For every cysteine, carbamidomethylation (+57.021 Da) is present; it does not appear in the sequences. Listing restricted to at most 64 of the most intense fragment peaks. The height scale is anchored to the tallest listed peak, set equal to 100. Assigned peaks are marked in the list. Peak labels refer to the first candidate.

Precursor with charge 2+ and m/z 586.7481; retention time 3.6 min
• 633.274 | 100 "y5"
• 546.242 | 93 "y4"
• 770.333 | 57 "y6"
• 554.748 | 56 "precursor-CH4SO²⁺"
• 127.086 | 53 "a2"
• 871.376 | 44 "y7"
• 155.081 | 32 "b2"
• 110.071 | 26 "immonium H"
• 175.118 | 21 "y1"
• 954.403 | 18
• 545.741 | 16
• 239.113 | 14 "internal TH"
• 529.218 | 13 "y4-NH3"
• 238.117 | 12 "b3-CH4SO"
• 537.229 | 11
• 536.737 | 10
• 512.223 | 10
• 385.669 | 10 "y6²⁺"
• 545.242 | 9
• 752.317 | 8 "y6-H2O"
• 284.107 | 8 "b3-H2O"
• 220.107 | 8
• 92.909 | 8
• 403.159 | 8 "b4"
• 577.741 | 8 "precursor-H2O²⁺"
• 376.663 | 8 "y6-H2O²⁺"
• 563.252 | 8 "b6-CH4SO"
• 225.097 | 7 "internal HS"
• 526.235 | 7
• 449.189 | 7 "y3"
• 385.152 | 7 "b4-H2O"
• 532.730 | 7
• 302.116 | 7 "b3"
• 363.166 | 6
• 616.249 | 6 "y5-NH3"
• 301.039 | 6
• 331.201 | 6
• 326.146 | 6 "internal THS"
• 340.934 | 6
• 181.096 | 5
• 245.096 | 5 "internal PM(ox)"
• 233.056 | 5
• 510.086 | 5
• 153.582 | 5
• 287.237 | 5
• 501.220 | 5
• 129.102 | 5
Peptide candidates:
* GPM(ox)THSPCNR, almost certain
PTMs: oxidation on M3
Chemical formula: C45H73N17O16S2
Monoisotopic mass: 1171.4863 Da
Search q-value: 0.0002
Protein match: Putative NiFe hydrogenase small subunit (hupS, A0A088NA13)

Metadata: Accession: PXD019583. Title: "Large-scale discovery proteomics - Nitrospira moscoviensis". The origin of the sample is Nitrospira moscoviensis. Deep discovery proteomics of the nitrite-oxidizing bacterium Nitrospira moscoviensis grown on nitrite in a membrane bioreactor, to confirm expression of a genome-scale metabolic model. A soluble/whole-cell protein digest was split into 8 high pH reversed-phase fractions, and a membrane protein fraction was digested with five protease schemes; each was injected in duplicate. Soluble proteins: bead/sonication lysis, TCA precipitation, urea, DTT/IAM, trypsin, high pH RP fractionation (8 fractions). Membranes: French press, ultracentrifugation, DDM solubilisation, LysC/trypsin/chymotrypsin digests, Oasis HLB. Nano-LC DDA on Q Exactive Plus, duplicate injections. Conditions of this sample: run type: fraction series; strain: M-1; genome: NZ_CP011801.1; material: cells; medium: NOB mineral salts medium with nitrite; setting: membrane bioreactor, steady state; extract: soluble protein fraction, high pH reversed-phase fractionated; fraction: high pH fraction 3. The sample was digested using trypsin.